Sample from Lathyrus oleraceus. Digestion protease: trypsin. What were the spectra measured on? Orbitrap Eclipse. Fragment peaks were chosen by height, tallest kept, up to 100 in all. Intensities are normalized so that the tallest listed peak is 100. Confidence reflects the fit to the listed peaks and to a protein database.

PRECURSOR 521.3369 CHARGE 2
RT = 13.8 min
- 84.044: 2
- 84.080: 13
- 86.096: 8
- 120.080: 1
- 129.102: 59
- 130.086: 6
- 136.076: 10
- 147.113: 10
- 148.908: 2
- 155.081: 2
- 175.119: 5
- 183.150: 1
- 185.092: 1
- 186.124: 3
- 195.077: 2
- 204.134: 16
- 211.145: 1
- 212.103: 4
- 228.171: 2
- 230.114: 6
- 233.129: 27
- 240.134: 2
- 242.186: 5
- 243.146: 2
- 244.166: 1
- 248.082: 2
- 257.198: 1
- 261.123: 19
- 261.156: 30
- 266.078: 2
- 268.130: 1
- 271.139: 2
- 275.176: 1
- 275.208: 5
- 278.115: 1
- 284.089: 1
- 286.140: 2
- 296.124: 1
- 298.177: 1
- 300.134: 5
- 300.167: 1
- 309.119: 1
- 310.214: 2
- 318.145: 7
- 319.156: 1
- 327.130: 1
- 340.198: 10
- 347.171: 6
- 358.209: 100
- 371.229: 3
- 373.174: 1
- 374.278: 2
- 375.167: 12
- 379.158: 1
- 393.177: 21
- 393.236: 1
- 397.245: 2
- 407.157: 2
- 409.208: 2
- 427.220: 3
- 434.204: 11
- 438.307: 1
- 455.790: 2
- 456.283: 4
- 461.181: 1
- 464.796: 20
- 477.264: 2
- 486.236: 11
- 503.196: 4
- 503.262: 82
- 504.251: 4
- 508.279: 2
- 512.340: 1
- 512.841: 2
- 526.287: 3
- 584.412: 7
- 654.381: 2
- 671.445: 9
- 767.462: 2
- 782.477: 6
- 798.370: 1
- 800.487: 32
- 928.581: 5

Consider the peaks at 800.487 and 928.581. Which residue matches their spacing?
Difference 128.094, in line with lysine (K) (residue mass 128.095).

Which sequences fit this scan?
{"IKESPLVKK": 0.99}

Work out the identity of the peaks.
84.044 → Imm-E-H2O
84.080 → Imm-K-NH3
86.096 → Imm-L/I
129.102 → y1-H2O
130.086 → y1-NH3
147.113 → y1
242.186 → b2
257.198 → y2-H2O
275.208 → y2
371.229 → b3
374.278 → y3
455.790 → y8-H2O 2+
456.283 → y8-NH3 2+
464.796 → y8 2+
584.412 → y5
671.445 → y6
767.462 → b7
782.477 → y7-H2O
800.487 → y7
928.581 → y8

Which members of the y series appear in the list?
y1, y2, y3, y5, y6, y7 and y8.